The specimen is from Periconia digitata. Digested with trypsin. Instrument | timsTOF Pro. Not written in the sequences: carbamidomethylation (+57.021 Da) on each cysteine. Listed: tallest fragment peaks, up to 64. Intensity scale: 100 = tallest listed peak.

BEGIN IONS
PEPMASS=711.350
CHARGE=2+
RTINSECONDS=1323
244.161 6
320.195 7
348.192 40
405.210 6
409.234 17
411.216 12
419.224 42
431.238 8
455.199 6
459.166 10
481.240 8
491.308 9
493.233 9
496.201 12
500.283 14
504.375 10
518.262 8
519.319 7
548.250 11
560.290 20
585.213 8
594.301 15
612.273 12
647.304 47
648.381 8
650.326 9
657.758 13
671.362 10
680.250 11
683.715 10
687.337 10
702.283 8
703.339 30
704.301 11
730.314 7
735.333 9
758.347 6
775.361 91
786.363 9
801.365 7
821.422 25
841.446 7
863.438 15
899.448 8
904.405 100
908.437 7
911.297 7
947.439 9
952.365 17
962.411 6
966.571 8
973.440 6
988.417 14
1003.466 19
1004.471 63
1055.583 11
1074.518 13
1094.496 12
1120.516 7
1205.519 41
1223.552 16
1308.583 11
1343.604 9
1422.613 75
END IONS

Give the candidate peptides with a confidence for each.
1. SFLAVEQSEGAGAR	0.99

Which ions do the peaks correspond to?
431.238 -> y5 | 647.304 -> y7 | 775.361 -> y8 | 904.405 -> y9 | 1003.466 -> y10 | 1074.518 -> y11 | 594.301 -> y12^2 | 348.192 -> b3 | 419.224 -> b4 | 758.347 -> y8-17 | 493.233 -> y10-18^2 | 500.283 -> b5-18 | 973.440 -> b9-18 | 320.195 -> a3